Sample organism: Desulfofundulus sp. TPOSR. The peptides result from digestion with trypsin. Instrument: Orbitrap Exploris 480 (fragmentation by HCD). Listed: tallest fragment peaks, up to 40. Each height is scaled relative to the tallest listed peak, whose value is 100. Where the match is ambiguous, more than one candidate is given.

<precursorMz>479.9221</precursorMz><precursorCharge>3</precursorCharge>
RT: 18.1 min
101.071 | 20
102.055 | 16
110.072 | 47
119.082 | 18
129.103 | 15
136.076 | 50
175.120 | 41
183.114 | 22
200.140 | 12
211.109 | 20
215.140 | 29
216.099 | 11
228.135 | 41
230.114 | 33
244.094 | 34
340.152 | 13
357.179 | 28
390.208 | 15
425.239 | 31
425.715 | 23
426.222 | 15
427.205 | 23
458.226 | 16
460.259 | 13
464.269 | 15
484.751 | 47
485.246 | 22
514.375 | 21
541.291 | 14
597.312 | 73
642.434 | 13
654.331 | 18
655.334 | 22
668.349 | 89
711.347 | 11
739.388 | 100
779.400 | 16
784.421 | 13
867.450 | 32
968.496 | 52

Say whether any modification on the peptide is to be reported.
No, none to report.

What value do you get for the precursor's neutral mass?
1436.744 Da, where the mass equals 3 times (m/z − 1.00728).

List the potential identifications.
LNEITQAAGLHDR
Confidence in the match: high

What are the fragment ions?
imm(Q) = 101.07; imm(E) = 102.06; imm(H) = 110.07; y1 = 175.12; a2 = 200.14; b2-NH3 = 211.11; int. IT = 215.14; int. NE-CO = 216.10; b2 = 228.14; int. TQ = 230.11; int. NE = 244.09; b3-NH3 = 340.15; b3 = 357.18; y8-NH3 2+ = 425.72; y3 = 427.21; int. NEIT = 458.23; y9 2+ = 484.75; y10 2+ = 541.29; y5 = 597.31; y6 = 668.35; y7 = 739.39; y8 = 867.45; y9 = 968.50

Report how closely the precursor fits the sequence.
The theoretical m/z is 479.9197, which gives an error of +5.1 ppm.

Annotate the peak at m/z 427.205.
The signal at m/z 427.205 corresponds to y3, namely the last 3 residues (HDR), charge 1+.

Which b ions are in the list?
b2 and b3.

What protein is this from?
DUF234 domain-containing protein (SAMN02745219_00243, A0A1M6ART3, Desulfofundulus thermosubterraneus), residues 259 to 271.